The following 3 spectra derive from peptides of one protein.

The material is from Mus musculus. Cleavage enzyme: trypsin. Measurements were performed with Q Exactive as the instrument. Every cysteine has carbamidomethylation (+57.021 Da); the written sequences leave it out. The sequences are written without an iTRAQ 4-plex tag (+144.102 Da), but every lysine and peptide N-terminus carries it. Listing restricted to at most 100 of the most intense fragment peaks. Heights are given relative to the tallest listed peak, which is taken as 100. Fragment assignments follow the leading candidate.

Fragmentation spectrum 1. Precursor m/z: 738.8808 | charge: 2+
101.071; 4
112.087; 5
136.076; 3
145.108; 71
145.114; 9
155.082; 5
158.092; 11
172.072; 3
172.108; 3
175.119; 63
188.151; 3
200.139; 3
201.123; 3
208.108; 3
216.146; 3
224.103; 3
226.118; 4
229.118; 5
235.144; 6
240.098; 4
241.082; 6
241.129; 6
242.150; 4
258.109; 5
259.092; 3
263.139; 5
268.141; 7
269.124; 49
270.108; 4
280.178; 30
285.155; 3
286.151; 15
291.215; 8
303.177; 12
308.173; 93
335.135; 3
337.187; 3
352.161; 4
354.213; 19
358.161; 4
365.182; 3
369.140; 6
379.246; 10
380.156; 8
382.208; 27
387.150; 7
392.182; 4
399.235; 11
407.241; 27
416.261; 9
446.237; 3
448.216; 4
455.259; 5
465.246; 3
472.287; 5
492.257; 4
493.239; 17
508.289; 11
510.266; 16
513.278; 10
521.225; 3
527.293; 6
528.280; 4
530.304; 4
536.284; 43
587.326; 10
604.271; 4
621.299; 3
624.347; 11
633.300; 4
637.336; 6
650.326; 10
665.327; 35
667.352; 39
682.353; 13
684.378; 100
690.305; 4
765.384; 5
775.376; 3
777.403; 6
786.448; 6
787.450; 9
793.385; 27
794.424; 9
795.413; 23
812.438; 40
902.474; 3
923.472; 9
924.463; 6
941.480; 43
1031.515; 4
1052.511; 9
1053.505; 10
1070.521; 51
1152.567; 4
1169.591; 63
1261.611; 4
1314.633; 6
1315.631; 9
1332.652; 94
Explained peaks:
684.378 y6
308.173 b1
145.108 whole tag
1169.591 y10
175.119 y1
1070.521 y9
269.124 int PGN
941.480 y8
536.284 b3
812.438 y7
667.352 y6-NH3
665.327 b4
280.178 a1
793.385 b5
407.241 b2
382.208 int PGNL
795.413 y7-NH3
510.266 int PGNLQ
286.151 y2-NH3
303.177 y2
508.289 a3
399.235 y3-NH3
158.092 y1-NH3
513.278 y4-NH3
1053.505 y9-NH3
379.246 a2
587.326 y5
1052.511 y9-H2O
416.261 y3
923.472 y8-H2O
387.150 int EEQ
637.336 a4
369.140 int EEQ-H2O
241.082 int EE-H2O
229.118 int VE
258.109 int EQ
112.087 imm R-NH3
155.082 int PG
1152.567 y10-NH3
226.118 int QP
242.150 int LQ
530.304 y4
358.161 int VEE
240.098 int EQ-H2O
101.071 imm Q
775.376 b5-H2O
136.076 imm Y
285.155 int GNL
259.092 int EE
201.123 int VE-CO
172.072 int GN
Likeliest peptide: YVEEQPGNLQR
ID confidence: very strong
Other possibilities: -

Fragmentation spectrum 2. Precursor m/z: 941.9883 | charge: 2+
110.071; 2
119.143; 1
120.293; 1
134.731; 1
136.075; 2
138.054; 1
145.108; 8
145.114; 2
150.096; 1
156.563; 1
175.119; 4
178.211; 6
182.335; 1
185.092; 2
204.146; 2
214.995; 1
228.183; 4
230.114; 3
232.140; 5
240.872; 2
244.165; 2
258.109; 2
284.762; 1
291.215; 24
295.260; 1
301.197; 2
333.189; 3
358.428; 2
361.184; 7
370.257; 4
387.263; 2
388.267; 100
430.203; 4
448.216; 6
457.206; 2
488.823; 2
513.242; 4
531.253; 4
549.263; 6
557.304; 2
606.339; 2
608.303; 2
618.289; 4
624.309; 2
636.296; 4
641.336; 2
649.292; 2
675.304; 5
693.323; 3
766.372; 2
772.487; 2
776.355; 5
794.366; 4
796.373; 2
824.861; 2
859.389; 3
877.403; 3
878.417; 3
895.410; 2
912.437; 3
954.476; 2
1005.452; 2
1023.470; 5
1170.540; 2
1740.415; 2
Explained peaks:
388.267 y2
291.215 y1
145.108 whole tag
361.184 b2
448.216 b3
549.263 b4
232.140 b1
675.304 b6-H2O
776.355 b7-H2O
1023.470 b9
618.289 b5-H2O
430.203 b3-H2O
636.296 b5
531.253 b4-H2O
370.257 y2-H2O
794.366 b7
693.323 b6
877.403 b8-H2O
230.114 int TQ
333.189 a2
895.410 b8
1170.540 b10
766.372 a7
204.146 a1
1005.452 b9-H2O
608.303 a5
Likeliest peptide: SESTSGTTQFIPDPK
ID confidence: very strong
Other possibilities: -

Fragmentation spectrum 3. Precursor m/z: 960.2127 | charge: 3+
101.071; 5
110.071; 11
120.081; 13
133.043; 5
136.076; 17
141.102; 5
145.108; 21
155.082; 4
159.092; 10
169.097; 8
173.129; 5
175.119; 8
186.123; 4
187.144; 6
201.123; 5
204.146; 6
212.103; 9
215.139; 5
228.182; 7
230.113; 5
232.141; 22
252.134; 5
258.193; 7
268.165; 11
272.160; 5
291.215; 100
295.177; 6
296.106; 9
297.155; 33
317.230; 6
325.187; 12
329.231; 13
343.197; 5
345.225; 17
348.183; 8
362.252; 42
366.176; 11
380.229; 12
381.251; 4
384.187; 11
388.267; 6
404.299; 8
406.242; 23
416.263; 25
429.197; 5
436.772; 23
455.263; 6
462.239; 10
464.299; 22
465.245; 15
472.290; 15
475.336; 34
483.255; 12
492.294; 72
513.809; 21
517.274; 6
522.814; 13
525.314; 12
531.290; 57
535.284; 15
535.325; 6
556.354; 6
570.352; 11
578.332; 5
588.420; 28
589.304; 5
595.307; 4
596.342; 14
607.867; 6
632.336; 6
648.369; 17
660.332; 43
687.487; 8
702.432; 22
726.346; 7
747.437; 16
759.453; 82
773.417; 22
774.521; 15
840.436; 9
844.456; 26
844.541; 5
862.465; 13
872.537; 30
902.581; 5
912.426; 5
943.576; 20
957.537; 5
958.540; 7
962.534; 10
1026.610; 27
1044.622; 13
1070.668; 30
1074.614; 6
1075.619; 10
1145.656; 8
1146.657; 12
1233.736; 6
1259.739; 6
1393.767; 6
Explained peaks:
291.215 y1
759.453 b6
492.294 b3
362.252 y2
475.336 y3
297.155 int PAQ
1070.668 y9
872.537 b7
588.420 y4
1026.610 b9-H2O
464.299 a3
702.432 b5
145.108 whole tag
943.576 b8
136.076 imm Y
345.225 y2-NH3
774.521 y6
596.342 int PAQSVI
1044.622 b9
329.231 b2
483.255 int PAQSV
268.165 int PLG
384.187 int PAQS
212.103 int GAT-H2O
687.487 y5
1145.656 y21^2
169.097 int PA
258.193 b1
1393.767 y11
1233.736 y10
187.144 int TL-CO
844.541 a7
272.160 int TLG
343.197 int GLAT
141.102 int PA-CO
902.581 y7
101.071 imm Q
133.043 imm C(cam)
215.139 int TL
201.123 int TV
173.129 int TV-CO
230.113 int GAT
381.251 int PLGL
Likeliest peptide: IAYPLGLATLGATVCYPAQSVIIAK
ID confidence: very strong
Other possibilities: -

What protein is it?
MICOS complex subunit Mic27 (Apool, Q78IK4).

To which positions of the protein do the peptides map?
YVEEQPGNLQR (53-63), IAYPLGLATLGATVCYPAQSVIIAK (138-162), SESTSGTTQFIPDPK (232-246).

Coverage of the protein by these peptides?
In residues: 51 of 265, or 19%.